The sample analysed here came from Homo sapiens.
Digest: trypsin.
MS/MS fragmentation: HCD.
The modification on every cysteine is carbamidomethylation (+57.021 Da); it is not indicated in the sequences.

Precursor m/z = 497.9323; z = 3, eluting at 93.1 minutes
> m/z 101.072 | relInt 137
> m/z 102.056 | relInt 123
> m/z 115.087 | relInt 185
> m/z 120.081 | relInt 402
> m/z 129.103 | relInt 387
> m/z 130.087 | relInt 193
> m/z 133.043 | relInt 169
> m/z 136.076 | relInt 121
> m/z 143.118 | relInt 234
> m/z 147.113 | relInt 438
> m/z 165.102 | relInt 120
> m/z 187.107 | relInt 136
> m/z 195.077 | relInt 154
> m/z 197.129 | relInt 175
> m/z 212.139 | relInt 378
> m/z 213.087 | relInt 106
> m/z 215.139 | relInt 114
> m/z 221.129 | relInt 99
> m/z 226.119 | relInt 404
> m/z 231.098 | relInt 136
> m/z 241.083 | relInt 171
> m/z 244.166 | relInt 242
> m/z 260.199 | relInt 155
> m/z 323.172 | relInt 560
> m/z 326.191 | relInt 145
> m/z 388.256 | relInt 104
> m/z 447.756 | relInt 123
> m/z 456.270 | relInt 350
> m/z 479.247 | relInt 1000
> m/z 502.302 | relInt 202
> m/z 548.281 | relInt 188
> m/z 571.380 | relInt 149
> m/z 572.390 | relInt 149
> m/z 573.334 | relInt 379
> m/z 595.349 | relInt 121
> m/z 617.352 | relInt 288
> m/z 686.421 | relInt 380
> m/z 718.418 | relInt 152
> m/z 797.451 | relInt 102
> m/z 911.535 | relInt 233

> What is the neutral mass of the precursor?
The value is 1490.775 Da, the product of (m/z − 1.00728) and 3.

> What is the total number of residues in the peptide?
14 residues in total.

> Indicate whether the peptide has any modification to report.
No reportable modification.

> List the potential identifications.
EEPPQPQLANGALK
How sure: 99%

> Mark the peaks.
147.113: y1; 260.199: y2; 388.256: y4; 502.302: y5; 573.334: y6; 686.421: y7; 911.535: y9; 456.270: y9^2+; 617.352: y12^2+; 129.103: y1-H2O; 130.087: y1-NH3; 797.451: y8-NH3; 447.756: y9-NH3^2+; 241.083: b2-H2O; 102.056: a1; 231.098: a2; 323.172: int(PPQ); 548.281: int(PPQPQ); 101.072: imm Q

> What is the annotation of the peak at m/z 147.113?
m/z 147.113: y1, the last residue (K), charge 1+.

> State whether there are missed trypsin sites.
None were missed.

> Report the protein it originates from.
GEL complex subunit OPTI (RAB5IF, Q9BUV8), residues 8 to 21.

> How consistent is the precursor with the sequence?
The error is +1.4 ppm relative to the theoretical m/z of 497.9316.